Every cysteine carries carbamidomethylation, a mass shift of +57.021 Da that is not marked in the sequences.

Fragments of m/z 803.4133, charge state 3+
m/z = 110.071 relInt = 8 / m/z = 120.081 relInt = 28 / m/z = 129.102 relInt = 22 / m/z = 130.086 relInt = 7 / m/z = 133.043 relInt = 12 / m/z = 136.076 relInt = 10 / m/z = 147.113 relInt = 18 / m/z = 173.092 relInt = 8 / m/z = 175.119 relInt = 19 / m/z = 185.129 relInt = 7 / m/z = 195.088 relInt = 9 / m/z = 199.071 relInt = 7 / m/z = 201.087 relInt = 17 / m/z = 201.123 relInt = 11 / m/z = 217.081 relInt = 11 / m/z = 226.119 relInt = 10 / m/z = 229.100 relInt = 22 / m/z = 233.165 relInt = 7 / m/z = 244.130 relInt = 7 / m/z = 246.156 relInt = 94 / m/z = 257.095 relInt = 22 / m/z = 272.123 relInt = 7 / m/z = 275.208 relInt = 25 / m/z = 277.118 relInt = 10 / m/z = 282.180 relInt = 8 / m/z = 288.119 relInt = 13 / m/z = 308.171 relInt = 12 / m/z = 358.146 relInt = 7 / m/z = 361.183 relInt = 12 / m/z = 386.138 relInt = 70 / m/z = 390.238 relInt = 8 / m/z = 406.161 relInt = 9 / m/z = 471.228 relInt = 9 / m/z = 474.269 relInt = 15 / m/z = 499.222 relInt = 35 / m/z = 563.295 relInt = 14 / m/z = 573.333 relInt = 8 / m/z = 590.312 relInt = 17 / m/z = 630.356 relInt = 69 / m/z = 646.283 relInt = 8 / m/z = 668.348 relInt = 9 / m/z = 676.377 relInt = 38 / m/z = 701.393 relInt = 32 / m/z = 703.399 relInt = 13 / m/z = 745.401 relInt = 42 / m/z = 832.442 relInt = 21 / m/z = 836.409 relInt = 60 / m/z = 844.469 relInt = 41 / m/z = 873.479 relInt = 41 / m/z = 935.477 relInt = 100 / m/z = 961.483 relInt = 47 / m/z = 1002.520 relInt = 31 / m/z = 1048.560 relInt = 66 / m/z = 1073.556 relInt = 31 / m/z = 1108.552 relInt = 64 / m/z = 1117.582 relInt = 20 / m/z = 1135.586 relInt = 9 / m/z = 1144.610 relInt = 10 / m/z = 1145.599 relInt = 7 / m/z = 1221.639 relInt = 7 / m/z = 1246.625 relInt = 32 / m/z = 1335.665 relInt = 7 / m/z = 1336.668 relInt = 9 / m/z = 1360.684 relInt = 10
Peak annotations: 175.12 (y1 +R), 246.16 (y2 +A), 361.18 (y3 +D), 474.27 (y4 +L), 573.33 (y5 +V), 630.36 (y6 +G), 701.39 (y7 +A), 873.48 (y9 +AT), 1002.52 (y10 +E), 1073.56 (y11 +A), 1360.68 (y14 +SEA), 195.09 (b2 +HG), 308.17 (b3 +L), 563.30 (b6 +PSA), 676.38 (b7 +L), 836.41 (b8 +C), 935.48 (b9 +V), 1048.56 (b10 +L), 1135.59 (b11 +S), 1335.67 (b13 +EA), 668.35 (b13(2+)), 1246.63 (b12-H2O), 1108.55 (b23-H2O(2+)), 173.09 (int(AT)), 185.13 (int(AL)), 199.07 (int(SE-H2O)), 201.09 (int(EA)), 201.12 (int(LS)), 217.08 (int(SE)), 226.12 (int(ATA-H2O)), 244.13 (int(ATA)), 272.12 (int(EAA)), 288.12 (int(SEA)), 110.07 (immonium H), 133.04 (immonium C(cam)), 1336.67 (b13 13C)
Proposed sequence: HGLPSALCVLSEAAEATAGVLDAR
Est. probability: 99%
Mods: only the fixed ones
Theoretical neutral mass: 2407.2166 Da
Mass error: +0.6 ppm
Explained intensity: 62%
Cleavages seen: 18 of 23
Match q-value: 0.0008
Order not shown by the fragments: H1-G2, P4-A6, E12-A13, A16-T17

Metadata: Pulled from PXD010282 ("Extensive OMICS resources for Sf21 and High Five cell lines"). Species in the dataset: Spodoptera frugiperda and Trichoplusia ni. Conditions of this sample: strain: Sf21; material: cells; extract: tryptic peptides, high pH reversed-phase prefractionated; method: MaxQuant Andromeda peak list, HCD FTMS. Proteolysis: trypsin. The peak lists were processed by MaxQuant, which moves fragments of known charge to their 1+ m/z.